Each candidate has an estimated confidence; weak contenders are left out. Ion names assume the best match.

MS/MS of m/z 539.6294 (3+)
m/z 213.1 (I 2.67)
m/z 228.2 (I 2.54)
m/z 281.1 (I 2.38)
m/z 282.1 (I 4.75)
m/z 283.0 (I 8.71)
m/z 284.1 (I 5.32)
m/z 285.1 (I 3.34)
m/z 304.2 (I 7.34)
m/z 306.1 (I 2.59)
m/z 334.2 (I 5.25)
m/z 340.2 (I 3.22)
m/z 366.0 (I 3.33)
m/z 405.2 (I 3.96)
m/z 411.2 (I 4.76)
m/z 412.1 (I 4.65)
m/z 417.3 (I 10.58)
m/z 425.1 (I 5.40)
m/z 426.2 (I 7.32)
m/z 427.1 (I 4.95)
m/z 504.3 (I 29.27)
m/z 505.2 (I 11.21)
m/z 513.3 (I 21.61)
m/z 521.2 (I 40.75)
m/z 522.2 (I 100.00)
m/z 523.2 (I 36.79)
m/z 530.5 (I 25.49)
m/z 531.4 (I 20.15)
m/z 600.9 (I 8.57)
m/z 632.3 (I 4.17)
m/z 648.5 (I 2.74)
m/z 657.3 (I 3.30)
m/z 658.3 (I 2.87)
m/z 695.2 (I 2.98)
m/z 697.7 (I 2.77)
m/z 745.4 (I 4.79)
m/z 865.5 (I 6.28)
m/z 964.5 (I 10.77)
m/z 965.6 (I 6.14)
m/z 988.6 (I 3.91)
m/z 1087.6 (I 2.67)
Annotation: y2 = 304.2, b7^2 = 366.0, b4-H2O = 411.2, y3 = 417.3, y4-NH3 = 513.3, y4 = 530.5, b11^2 = 600.9, b12-H2O^2 = 648.5, b12^2 = 657.3, b9 = 988.6, b10 = 1087.6
Sequences that fit:
#1 LITTDSVEEVILER (90%)
Modifications: none; Calculated mass: 1615.8669 Da; Precursor mass error: -0.3 ppm; Cleavages seen: 5 of 13; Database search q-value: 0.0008; Organism: Saccharomyces cerevisiae; Stretches of unproven order: L1-V7, E13-R14

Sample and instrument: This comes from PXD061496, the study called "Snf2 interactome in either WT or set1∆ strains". Taxon: Saccharomyces cerevisiae. Conditions of this sample: material: Snf2-GFP affinity purification; extract: GFP nanobody pull-down, in-gel trypsin digest. Digest: trypsin. The data come from Orbitrap Fusion. Fragment masses are of low resolution, good to about 0.5 m/z.